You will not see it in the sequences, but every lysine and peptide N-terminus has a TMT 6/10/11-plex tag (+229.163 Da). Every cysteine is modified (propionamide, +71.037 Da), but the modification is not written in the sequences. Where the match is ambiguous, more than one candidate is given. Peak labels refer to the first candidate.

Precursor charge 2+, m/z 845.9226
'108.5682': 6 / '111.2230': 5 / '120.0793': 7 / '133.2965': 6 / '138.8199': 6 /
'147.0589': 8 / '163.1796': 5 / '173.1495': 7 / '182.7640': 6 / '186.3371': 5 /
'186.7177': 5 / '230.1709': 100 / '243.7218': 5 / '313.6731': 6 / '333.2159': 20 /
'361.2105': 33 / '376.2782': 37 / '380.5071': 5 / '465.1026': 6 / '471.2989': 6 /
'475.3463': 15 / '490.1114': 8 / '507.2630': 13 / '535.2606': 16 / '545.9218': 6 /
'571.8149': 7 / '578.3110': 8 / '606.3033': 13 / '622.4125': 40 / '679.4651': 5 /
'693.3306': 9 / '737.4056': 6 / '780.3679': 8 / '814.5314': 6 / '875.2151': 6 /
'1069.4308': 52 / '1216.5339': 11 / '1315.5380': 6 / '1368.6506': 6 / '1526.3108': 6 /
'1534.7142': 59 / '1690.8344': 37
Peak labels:
mz,ion
120.0793,imm(F)
230.1709,cleaved tag
333.2159,a1
361.2105,b1
376.2782,y1
475.3463,y2
507.2630,a2
535.2606,b2
578.3110,a3
606.3033,b3
622.4125,y3
693.3306,b4
780.3679,b5
1069.4308,b7
Leading candidate: MCASSCDFVK
Estimated confidence: near certain
Next best: none found
PTMs: only the fixed ones
Mass error: +0.7 ppm
Intensity explained: 59%
From protein: Lymphocyte antigen 6H (Ly6h, Q9WUC3)
Observed mass: 1689.831 Da
Residues the ladder does not order: C6-D7

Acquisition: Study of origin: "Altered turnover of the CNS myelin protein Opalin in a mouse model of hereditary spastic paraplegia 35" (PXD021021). Origin (species): Mus musculus. Recorded for this sample: material: brain myelin; mixed conditions: wild type and FA2H knockout at 6, 13 and 17 months. The protease here was trypsin. Measurements were performed with LTQ Orbitrap Velos as the instrument. The software merged each recognised isotope cluster into one peak at charge 1.